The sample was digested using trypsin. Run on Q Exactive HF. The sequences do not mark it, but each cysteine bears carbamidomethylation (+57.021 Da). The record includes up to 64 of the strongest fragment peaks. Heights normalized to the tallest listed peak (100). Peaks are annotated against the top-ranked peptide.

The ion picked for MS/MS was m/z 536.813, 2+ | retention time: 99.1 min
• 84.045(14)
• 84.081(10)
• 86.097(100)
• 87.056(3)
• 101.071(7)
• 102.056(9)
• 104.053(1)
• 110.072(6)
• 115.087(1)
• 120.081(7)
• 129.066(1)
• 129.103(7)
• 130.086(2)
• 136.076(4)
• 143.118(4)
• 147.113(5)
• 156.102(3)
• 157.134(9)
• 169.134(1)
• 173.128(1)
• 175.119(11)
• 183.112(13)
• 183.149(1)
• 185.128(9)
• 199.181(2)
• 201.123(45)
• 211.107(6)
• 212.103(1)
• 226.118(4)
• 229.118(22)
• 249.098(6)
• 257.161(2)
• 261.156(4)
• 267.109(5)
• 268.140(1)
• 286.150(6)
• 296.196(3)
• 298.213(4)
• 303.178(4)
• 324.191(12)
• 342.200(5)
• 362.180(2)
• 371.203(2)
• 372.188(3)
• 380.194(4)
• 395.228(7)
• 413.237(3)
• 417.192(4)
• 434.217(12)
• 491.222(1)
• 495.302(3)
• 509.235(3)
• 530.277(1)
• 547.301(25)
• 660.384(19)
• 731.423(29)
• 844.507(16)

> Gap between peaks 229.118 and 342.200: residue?
The residue mass of leucine or isoleucine (L/I) is 113.084, which matches the gap of 113.082.

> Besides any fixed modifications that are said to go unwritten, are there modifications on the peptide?
No, nothing to report.

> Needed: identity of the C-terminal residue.
Arginine, written R.

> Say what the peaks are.
175.119 is y1 +R, 303.178 is y2 +Q, 434.217 is y3 +M, 547.301 is y4 +L, 660.384 is y5 +I, 731.423 is y6 +A, 844.507 is y7 +I, 229.118 is b2 +EV, 342.200 is b3 +I, 413.237 is b4 +A, 286.150 is y2-NH3, 417.192 is y3-NH3, 530.277 is y4-NH3, 211.107 is b2-H2O, 324.191 is b3-H2O, 395.228 is b4-H2O, 102.056 is a1, 201.123 is a2, 157.134 is int(IA-CO), 185.128 is int(IA), 298.213 is int(IAI), 84.045 is imm E-H2O, 86.097 is imm L/I, 101.071 is imm Q, 104.053 is imm M

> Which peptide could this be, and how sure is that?
EVIAILMQR
Confidence: 0.99

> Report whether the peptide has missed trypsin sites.
Count: 0.